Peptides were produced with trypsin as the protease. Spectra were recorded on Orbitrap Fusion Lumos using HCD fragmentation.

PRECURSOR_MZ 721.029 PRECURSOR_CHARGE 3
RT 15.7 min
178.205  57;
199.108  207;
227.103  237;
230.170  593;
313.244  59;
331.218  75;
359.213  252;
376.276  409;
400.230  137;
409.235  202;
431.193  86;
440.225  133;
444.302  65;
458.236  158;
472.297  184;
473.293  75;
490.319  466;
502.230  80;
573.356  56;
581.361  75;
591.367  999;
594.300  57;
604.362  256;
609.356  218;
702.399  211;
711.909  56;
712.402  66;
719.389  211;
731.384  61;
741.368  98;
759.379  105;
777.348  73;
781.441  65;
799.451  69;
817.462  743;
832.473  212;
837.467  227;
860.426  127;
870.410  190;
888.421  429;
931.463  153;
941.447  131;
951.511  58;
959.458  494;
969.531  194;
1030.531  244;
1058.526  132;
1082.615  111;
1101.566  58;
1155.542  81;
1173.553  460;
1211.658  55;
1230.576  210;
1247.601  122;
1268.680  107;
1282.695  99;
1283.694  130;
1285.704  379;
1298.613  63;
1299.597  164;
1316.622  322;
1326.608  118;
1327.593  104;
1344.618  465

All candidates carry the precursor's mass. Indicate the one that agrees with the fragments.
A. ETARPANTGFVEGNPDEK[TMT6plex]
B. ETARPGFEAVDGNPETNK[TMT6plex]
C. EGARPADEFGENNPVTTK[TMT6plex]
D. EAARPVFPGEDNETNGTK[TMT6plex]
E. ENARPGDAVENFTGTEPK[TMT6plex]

Answer B: ETARPGFEAVDGNPETNK[TMT6plex]. The number of matched b and y ions is 2 for A, 13 for B, 1 for C, 1 for D and 1 for E.

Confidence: almost certain, 99%
Assigned peaks:
* 376.276 = y1
* 490.319 = y2
* 591.367 = y3
* 817.462 = y5
* 409.235 = y5^2
* 458.236 = b4
* 759.379 = b7
* 888.421 = b8
* 959.458 = b9
* 1058.526 = b10
* 1173.553 = b11
* 1230.576 = b12
* 1344.618 = b13
* 473.293 = y2-NH3
* 573.356 = y3-H2O
* 702.399 = y4-H2O
* 799.451 = y5-H2O
* 400.230 = y5-H2O^2
* 440.225 = b4-H2O
* 594.300 = b6-H2O
* 741.368 = b7-H2O
* 870.410 = b8-H2O
* 941.447 = b9-H2O
* 1155.542 = b11-H2O
* 1326.608 = b13-H2O
* 1327.593 = b13-NH3
* 777.348 = b15-NH3^2
* 731.384 = a7
* 860.426 = a8
* 931.463 = a9
* 1030.531 = a10
* 1316.622 = a13
* 199.108 = internal PE-CO
* 227.103 = internal PE
* 431.193 = internal PGFE
* 502.230 = internal PGFEA
* 230.170 = whole tag